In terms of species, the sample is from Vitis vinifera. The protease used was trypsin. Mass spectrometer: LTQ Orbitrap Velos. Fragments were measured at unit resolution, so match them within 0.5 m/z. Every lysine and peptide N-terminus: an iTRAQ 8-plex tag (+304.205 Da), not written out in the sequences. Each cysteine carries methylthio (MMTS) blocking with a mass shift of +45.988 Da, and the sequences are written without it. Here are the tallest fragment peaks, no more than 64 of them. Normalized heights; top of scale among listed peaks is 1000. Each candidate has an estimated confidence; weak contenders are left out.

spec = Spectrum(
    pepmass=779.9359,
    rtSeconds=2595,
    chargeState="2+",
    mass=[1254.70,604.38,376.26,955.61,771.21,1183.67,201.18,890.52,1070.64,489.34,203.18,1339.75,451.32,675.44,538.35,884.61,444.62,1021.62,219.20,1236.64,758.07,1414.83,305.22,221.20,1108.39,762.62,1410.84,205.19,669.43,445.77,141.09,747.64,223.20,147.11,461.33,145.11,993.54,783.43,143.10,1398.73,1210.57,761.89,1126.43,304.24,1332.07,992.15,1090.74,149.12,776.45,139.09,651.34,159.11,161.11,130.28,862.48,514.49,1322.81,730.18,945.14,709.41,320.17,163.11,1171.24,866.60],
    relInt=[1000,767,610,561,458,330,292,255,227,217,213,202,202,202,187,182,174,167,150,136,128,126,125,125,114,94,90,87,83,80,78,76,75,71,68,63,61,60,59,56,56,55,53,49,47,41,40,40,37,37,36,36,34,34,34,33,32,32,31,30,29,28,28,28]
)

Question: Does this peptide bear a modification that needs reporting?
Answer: Negative.

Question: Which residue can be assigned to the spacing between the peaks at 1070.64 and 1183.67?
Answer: Subtraction gives 113.03, which matches the residue mass of leucine or isoleucine (L/I) (113.08).

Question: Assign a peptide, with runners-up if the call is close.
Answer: {"ALDATNMSK": "99%"}

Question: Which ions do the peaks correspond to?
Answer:
376.26 → b1
451.32 → y1
461.33 → a2
489.34 → b2
538.35 → y2
604.38 → b3
651.34 → y3-H2O
669.43 → y3
675.44 → b4
771.21 → precursor-H2O++
776.45 → b5
783.43 → y4
862.48 → a6
866.60 → y5-H2O
884.61 → y5
890.52 → b6
955.61 → y6
993.54 → a7
1021.62 → b7
1070.64 → y7
1183.67 → y8